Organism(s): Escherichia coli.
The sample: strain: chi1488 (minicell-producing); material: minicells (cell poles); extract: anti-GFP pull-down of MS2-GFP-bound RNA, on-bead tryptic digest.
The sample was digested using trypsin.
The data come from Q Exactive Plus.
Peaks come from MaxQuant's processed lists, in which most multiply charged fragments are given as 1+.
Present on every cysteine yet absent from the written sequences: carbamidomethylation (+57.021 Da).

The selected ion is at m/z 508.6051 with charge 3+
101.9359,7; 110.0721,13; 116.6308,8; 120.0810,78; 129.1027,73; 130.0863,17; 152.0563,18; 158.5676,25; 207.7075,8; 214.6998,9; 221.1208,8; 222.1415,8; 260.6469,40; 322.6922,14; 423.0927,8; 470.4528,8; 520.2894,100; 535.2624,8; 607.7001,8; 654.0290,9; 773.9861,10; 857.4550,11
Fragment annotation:
* 520.2894 = y4+
* 260.6469 = y4++
* 857.4550 = b8+
* 120.0810 = imm F
Possible peptides:
1. GKWVLASDFPFTR - 0.60